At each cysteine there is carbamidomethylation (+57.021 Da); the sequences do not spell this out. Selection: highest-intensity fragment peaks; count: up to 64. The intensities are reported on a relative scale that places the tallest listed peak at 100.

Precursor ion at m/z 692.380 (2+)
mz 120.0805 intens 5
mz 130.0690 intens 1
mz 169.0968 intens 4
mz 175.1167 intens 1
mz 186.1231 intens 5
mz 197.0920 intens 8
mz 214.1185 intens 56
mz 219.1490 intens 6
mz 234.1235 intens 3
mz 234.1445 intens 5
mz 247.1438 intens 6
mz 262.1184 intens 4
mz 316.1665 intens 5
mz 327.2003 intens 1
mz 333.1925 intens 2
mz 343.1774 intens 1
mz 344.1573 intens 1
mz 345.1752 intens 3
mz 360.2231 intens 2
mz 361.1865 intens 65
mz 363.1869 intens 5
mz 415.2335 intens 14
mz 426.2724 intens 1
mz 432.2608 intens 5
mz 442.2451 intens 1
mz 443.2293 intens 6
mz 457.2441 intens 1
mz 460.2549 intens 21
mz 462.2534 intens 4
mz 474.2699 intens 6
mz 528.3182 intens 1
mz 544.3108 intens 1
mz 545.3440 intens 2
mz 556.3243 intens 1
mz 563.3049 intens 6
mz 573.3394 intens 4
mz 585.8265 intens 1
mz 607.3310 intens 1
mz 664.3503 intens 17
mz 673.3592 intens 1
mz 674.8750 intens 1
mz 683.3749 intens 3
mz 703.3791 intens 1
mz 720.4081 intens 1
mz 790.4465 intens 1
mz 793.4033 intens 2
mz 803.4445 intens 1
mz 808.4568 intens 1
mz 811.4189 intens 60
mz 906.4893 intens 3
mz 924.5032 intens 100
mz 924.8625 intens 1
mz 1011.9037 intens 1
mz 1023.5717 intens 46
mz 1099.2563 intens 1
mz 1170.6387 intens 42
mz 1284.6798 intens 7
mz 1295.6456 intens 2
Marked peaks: 120.0805 Imm-F; 186.1231 a2; 197.0920 b2-NH3; 214.1185 b2; 219.1490 internal FV-CO; 234.1235 internal NF-CO; 234.1445 y2; 247.1438 internal FV; 262.1184 internal NF; 333.1925 a3; 343.1774 b3-H2O; 344.1573 b3-NH3; 345.1752 y3-H2O; 361.1865 b3; 363.1869 y3; 432.2608 a4; 442.2451 b4-H2O; 443.2293 b4-NH3; 460.2549 b4; 462.2534 y4; 474.2699 internal NFVI; 545.3440 a5; 563.3049 y5; 573.3394 b5; 585.8265 y10^2; 664.3503 y6; 683.3749 p-H2O^2; 703.3791 b6-NH3; 720.4081 b6; 793.4033 y7-H2O; 803.4445 b7-H2O; 811.4189 y7; 906.4893 y8-H2O; 924.5032 y8; 1023.5717 y9; 1170.6387 y10; 1284.6798 y11
Suggested sequence: VNFVIFTTVESK
Confidence in the match: almost certain
PTMs: none
Molecular formula: C65H102N14O19
Matched intensity: 92%
Bonds covered: 10 of 11
Protein: Pre-mRNA-splicing factor cwf11 (cwf11, O94508)
Position in protein: 1178-1189
Neutral mass: 1382.745 Da
Order not fixed by the main ion series: S11-K12

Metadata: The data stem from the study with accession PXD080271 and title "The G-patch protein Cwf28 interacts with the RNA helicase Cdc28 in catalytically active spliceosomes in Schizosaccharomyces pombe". The specimen is from Schizosaccharomyces pombe. Tandem affinity purification of Cwf28-TAP complexes; DTT reduction, iodoacetamide alkylation, overnight trypsin digestion, C18 microtip cleanup; nanoLC C18 60-min gradient on Orbitrap Elite, DDA Top15 HCD; technical duplicates; MaxQuant iBAQ. The sample: strain: h- cwf28-TAP::KanMX4; genotype: Cwf28 C-terminally TAP-tagged; material: tandem affinity purification eluate from cells; treatment: bait: Cwf28-TAP; medium: YE + 5S, 32 °C; extract: tandem affinity purification, tryptic digest. Proteins were proteolysed with trypsin. Fragmentation was carried out by HCD, with LTQ Orbitrap Elite as the instrument.